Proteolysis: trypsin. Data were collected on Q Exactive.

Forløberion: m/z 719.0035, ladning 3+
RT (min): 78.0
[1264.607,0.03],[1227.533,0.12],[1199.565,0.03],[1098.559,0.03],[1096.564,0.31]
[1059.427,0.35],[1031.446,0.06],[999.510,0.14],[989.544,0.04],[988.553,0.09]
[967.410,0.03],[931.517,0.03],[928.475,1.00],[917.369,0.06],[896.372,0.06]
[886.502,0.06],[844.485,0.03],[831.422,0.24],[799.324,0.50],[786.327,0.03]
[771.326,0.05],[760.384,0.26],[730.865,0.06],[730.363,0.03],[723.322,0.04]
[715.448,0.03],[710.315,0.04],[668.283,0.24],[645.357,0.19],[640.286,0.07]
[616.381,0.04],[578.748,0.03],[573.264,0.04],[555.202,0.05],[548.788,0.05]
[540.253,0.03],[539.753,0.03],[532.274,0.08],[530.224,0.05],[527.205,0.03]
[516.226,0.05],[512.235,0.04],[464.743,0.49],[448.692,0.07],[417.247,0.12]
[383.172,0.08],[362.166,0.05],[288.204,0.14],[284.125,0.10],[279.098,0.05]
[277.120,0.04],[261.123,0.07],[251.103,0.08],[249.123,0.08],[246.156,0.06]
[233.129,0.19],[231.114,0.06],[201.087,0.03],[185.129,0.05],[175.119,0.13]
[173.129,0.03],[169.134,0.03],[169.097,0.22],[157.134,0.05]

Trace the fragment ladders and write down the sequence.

With m/z 719.0035 and charge 3+, the precursor has a neutral mass of 2153.989 Da.

y ions, from the C-terminus, starting at water plus a proton (19.018):
y1 175.119: +156.101 = R
y2 288.204: +113.085 = L/I
y3 417.247: +129.043 = E
y4 532.274: +115.027 = D
y5 645.357: +113.083 = L/I
y6 760.384: +115.027 = D
y7 831.422: +71.038 = A
y8 928.475: +97.053 = P
y9 999.510: +71.035 = A
y10 1096.564: +97.054 = P
From the final y ion to the whole peptide (MH+): 1058.43 = a gap that this step does not resolve

The b series goes from the N-terminus, and its starting value is a proton (1.007):
b? 555.202: +554.195 = a gap that this step does not resolve
b? 668.283: +113.081 = L/I
b? 799.324: +131.041 = M
b? 896.372: +97.048 = P
b? 1227.533: +331.161 = a gap that this step does not resolve

From b 896.372, y 1096.564 and the neutral mass: 163.07 = Y

These steps get as far as {554.195}LMPYPAPADLDELR, leaving the gaps open. L stands for leucine or isoleucine, which have the same mass.

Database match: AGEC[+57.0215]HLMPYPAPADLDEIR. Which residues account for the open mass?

Gap 554.195 -> AGEC[+57.0215]H (554.191)
Whole peptide: calculated 2153.987 Da, measured 2153.989.

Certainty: 0.99
Peak identities:
- 175.12: y1
- 288.20: y2
- 417.25: y3
- 532.27: y4
- 645.36: y5
- 760.38: y6
- 831.42: y7
- 928.48: y8
- 464.74: y8++
- 999.51: y9
- 1096.56: y10
- 548.79: y10++
- 555.20: b5
- 668.28: b6
- 799.32: b7
- 896.37: b8
- 448.69: b8++
- 530.22: b9++
- 578.75: b10++
- 1227.53: b11
- 527.21: a5
- 640.29: a6
- 771.33: a7
- 169.10: int(PA)
- 233.13: int(PY-CO)
- 261.12: int(PY)
- 284.13: int(PAD)
- 512.24: int(PADLD)